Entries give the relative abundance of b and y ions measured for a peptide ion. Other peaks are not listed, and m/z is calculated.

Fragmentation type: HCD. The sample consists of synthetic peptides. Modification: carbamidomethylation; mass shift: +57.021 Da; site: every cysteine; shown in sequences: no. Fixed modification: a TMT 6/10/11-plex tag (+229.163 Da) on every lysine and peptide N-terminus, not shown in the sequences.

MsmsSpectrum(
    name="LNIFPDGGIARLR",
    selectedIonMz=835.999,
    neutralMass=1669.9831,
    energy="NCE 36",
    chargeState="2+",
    msms=[(175.1190, 35, "y1"), (288.2030, 7, "y2"), (343.2543, 51, "b1"), (371.7378, 5, "y7 2+"), (444.3041, 5, "y3"), (457.2972, 57, "b2"), (570.3813, 52, "b3"), (692.4009, 11, "b11 2+"), (717.4497, 54, "b4"), (742.4683, 100, "y7"), (748.9430, 12, "b12 2+"), (929.5294, 86, "b6"), (954.5479, 25, "y9"), (1043.5723, 10, "b8"), (1101.6163, 15, "y10"), (1156.6564, 5, "b9"), (1214.7004, 5, "y11"), (1227.6935, 5, "b10"), (1328.7433, 9, "y12")]
)

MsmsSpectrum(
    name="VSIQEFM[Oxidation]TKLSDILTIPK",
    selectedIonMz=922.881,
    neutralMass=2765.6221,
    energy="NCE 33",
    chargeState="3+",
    msms=[(329.2386, 24, "b1"), (376.2757, 14, "y1"), (416.2707, 8, "b2"), (473.3285, 100, "y2"), (529.3547, 8, "b3"), (586.4125, 14, "y3"), (657.4133, 5, "b4"), (687.4603, 14, "y4"), (769.9363, 8, "b9 2+"), (786.4559, 8, "b5"), (793.5183, 8, "y10 2+"), (800.5443, 14, "y5"), (826.4783, 8, "b10 2+"), (869.9943, 3, "b11 2+"), (913.6284, 16, "y6"), (917.5598, 14, "y12 2+"), (927.5078, 27, "b12 2+"), (933.5243, 3, "b6"), (984.0498, 5, "b13 2+"), (1040.5918, 11, "b14 2+"), (1091.1157, 5, "b15 2+"), (1115.6874, 11, "y8"), (1147.6577, 3, "b16 2+")]
)

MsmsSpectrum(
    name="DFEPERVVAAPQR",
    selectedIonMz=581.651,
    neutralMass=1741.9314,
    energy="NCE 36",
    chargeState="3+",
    msms=[(175.1190, 58, "y1"), (345.1971, 27, "b1"), (400.2303, 12, "y3"), (448.7749, 27, "y8 2+"), (471.2674, 15, "y4"), (492.2656, 9, "b2"), (502.2560, 24, "b6 2+"), (542.3045, 30, "y5"), (561.8226, 100, "y10 2+"), (601.3243, 12, "b8 2+"), (621.3082, 91, "b3"), (636.8429, 36, "b9 2+"), (641.3729, 39, "y6"), (672.3615, 85, "b10 2+"), (699.8781, 61, "y12 2+"), (720.8879, 18, "b11 2+"), (740.4413, 21, "y7"), (784.9172, 24, "b12 2+"), (847.4035, 12, "b5")]
)

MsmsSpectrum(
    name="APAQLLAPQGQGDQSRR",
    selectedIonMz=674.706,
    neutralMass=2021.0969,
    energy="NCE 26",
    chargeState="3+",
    msms=[(175.1190, 32, "y1"), (273.6590, 83, "y4 2+"), (301.2073, 55, "b1"), (331.2201, 2, "y2"), (359.6832, 2, "y6 2+"), (452.2232, 5, "y8 2+"), (469.2972, 20, "b3"), (546.3107, 18, "y4"), (564.7789, 50, "y10 2+"), (597.3558, 100, "b4"), (600.2974, 18, "y11 2+"), (656.8395, 8, "y12 2+"), (710.4398, 92, "b5"), (713.3815, 8, "y13 2+"), (718.3591, 5, "y6"), (777.4108, 5, "y14 2+"), (812.9293, 5, "y15 2+"), (823.5239, 40, "b6"), (861.4557, 77, "y16 2+"), (894.5610, 45, "b7"), (903.4391, 8, "y8"), (924.4999, 18, "b16 2+"), (1031.4977, 2, "y9"), (1128.5504, 25, "y10"), (1199.5875, 8, "y11"), (1476.8008, 10, "b13")]
)

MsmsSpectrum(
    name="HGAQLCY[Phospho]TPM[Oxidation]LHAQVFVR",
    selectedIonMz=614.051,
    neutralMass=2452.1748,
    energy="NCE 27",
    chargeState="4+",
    msms=[(175.1190, 7, "y1"), (212.6289, 3, "b2 2+"), (248.1475, 8, "b3 2+"), (274.1874, 2, "y2"), (312.1768, 100, "b4 2+"), (367.2291, 5, "b1"), (368.7188, 22, "b5 2+"), (405.2219, 2, "y10 3+"), (421.2558, 3, "y3"), (424.2506, 6, "b2"), (428.7430, 3, "y7 2+"), (448.7341, 12, "b6 2+"), (495.2877, 30, "b3"), (570.2490, 9, "b7 2+"), (573.2579, 36, "y13 3+"), (607.3292, 33, "y10 2+"), (610.9525, 31, "y14 3+"), (620.7728, 5, "b8 2+"), (623.3463, 47, "b4"), (653.6387, 4, "y15 3+"), (657.8530, 21, "y11 2+"), (719.4199, 9, "y6"), (736.4304, 18, "b5"), (779.3678, 46, "y12 2+"), (856.4788, 6, "y7"), (859.3831, 51, "y13 2+"), (915.9252, 30, "y14 2+")]
)

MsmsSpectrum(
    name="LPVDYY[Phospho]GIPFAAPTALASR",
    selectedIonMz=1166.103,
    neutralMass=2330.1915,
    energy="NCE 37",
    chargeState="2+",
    msms=[(175.1190, 11, "y1"), (262.1510, 6, "y2"), (333.1881, 8, "y3"), (343.2543, 100, "b1"), (429.2456, 1, "y9 2+"), (440.3070, 10, "b2"), (446.2722, 6, "y4"), (517.3093, 7, "y5"), (539.3754, 14, "b3"), (618.3569, 2, "y6"), (654.4024, 50, "b4"), (715.4097, 31, "y7"), (786.4468, 15, "y8"), (817.4657, 8, "b5"), (857.4839, 13, "y9"), (994.9795, 1, "y18 2+"), (1004.5524, 3, "y10"), (1060.4954, 4, "b6"), (1101.6051, 71, "y11"), (1117.5168, 11, "b7"), (1214.6892, 4, "y12"), (1230.6010, 15, "b8"), (1271.7107, 11, "y13"), (1474.7220, 2, "b10"), (1514.7404, 3, "y14"), (1545.7592, 2, "b11"), (1616.7963, 2, "b12"), (1677.8036, 11, "y15"), (1713.8491, 1, "b13"), (1792.8306, 4, "y16"), (1891.8990, 4, "y17"), (1988.9518, 9, "y18")]
)

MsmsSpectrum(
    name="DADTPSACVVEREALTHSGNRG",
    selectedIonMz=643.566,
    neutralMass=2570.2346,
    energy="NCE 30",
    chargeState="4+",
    msms=[(314.1515, 42, "y6 2+"), (345.1971, 22, "b1"), (364.6754, 13, "y7 2+"), (399.8743, 5, "y11 3+"), (403.2048, 22, "y4"), (416.2343, 11, "b2"), (421.2174, 6, "y8 2+"), (456.7359, 6, "y9 2+"), (490.2368, 86, "y5"), (508.9341, 4, "y14 3+"), (531.2612, 67, "b3"), (562.2776, 10, "y15 3+"), (585.9567, 5, "y16 3+"), (599.3078, 10, "y11 2+"), (627.2958, 35, "y6"), (632.3089, 100, "b4"), (647.3183, 28, "y18 3+"), (663.8291, 11, "y12 2+"), (713.3633, 34, "y13 2+"), (723.6863, 4, "b18 3+"), (728.3434, 19, "y7"), (729.3616, 5, "b5"), (762.8975, 27, "y14 2+"), (816.3937, 12, "b6"), (830.3959, 10, "b13 2+"), (841.4275, 6, "y8"), (842.9128, 33, "y15 2+"), (865.9145, 21, "b14 2+"), (878.4314, 25, "y16 2+"), (887.4308, 13, "b7"), (921.9474, 23, "y17 2+"), (922.4565, 47, "b15 2+"), (970.4738, 15, "y18 2+"), (972.9803, 17, "b16 2+"), (1047.4614, 4, "b8")]
)

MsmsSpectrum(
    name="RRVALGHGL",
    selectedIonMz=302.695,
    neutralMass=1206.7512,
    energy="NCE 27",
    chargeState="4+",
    msms=[(132.1019, 25, "y1"), (181.4623, 4, "b2 3+"), (189.1234, 14, "y2"), (238.1642, 3, "b4 3+"), (271.6898, 4, "b2 2+"), (294.8660, 17, "b6 3+"), (321.2241, 2, "b3 2+"), (326.1823, 1, "y3"), (340.5523, 14, "b7 3+"), (356.7426, 7, "b4 2+"), (359.5595, 7, "b8 3+"), (383.2037, 4, "y4"), (413.2846, 12, "b5 2+"), (441.7954, 100, "b6 2+"), (496.2878, 1, "y5")]
)

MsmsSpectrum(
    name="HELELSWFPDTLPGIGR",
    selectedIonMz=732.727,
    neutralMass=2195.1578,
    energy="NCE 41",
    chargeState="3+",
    msms=[(175.1190, 16, "y1"), (232.1404, 9, "y2"), (248.6395, 8, "b2 2+"), (250.1530, 2, "y5 2+"), (305.1815, 17, "b3 2+"), (345.2245, 2, "y3"), (367.2291, 35, "b1"), (369.7028, 51, "b4 2+"), (402.2459, 7, "y4"), (426.2448, 11, "b5 2+"), (463.2587, 3, "y9 2+"), (469.7609, 7, "b6 2+"), (496.2717, 69, "b2"), (499.2987, 100, "y5"), (609.3558, 42, "b3"), (612.3828, 14, "y6"), (713.4304, 68, "y7"), (738.3984, 99, "b4"), (828.4574, 24, "y8"), (851.4824, 34, "b5"), (925.5101, 88, "y9"), (938.5145, 32, "b6"), (1072.5786, 8, "y10"), (1124.5938, 2, "b7"), (1271.6622, 1, "b8")]
)

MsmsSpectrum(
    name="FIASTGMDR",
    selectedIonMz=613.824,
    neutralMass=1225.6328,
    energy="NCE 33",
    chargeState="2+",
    msms=[(175.1190, 100, "y1"), (290.1459, 3, "y2"), (377.2386, 41, "b1"), (421.1864, 1, "y3"), (478.2079, 4, "y4"), (490.3227, 23, "b2"), (561.3598, 17, "b3"), (579.2555, 4, "y5"), (648.3918, 9, "b4"), (666.2875, 7, "y6"), (737.3246, 16, "y7"), (749.4395, 5, "b5"), (806.4610, 13, "b6"), (850.4088, 16, "y8"), (937.5015, 5, "b7"), (1052.5284, 21, "b8")]
)

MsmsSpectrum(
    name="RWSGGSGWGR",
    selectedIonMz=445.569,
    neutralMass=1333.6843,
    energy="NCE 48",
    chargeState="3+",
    msms=[(175.1190, 100, "y1"), (193.6393, 24, "b1 2+"), (232.1404, 57, "y2"), (286.6790, 6, "b2 2+"), (386.2713, 21, "b1"), (387.2164, 8, "b5 2+"), (418.2197, 25, "y3"), (430.7325, 13, "b6 2+"), (459.2432, 14, "b7 2+"), (475.2412, 46, "y4"), (562.2732, 21, "y5"), (619.2947, 14, "y6"), (676.3162, 28, "y7"), (716.4041, 4, "b4"), (763.3482, 23, "y8"), (860.4576, 4, "b6"), (917.4791, 5, "b7"), (949.4275, 8, "y9")]
)

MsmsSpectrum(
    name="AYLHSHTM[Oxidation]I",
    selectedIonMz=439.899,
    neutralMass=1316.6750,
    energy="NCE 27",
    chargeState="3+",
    msms=[(132.1019, 26, "y1"), (279.1373, 21, "y2"), (301.2073, 10, "b1"), (357.7104, 27, "b4 2+"), (371.1711, 13, "y6 2+"), (380.1850, 14, "y3"), (401.2265, 15, "b5 2+"), (464.2707, 59, "b2"), (469.7559, 78, "b6 2+"), (520.2798, 100, "b7 2+"), (577.3547, 73, "b3"), (593.7975, 99, "b8 2+"), (604.2759, 21, "y5"), (714.4136, 16, "b4"), (741.3348, 11, "y6"), (801.4457, 20, "b5")]
)

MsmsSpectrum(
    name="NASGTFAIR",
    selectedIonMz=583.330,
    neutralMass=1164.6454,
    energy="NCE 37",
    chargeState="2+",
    msms=[(175.1190, 100, "y1"), (288.2030, 7, "y2"), (344.2131, 36, "b1"), (359.2401, 7, "y3"), (415.2502, 19, "b2"), (502.2823, 16, "b3"), (506.3085, 7, "y4"), (559.3038, 25, "b4"), (607.3562, 4, "y5"), (660.3514, 94, "b5"), (664.3777, 14, "y6"), (751.4097, 27, "y7"), (807.4199, 80, "b6"), (822.4468, 42, "y8"), (878.4570, 85, "b7")]
)

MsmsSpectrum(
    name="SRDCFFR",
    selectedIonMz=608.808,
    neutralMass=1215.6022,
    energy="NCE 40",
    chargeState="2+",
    msms=[(175.1190, 100, "y1"), (317.2022, 10, "b1"), (322.1874, 11, "y2"), (374.6841, 7, "b4 2+"), (448.2183, 3, "b5 2+"), (450.7109, 1, "y6 2+"), (469.2558, 8, "y3"), (473.3033, 14, "b2"), (588.3303, 23, "b3"), (629.2864, 61, "y4"), (744.3134, 18, "y5"), (748.3610, 3, "b4"), (895.4294, 3, "b5")]
)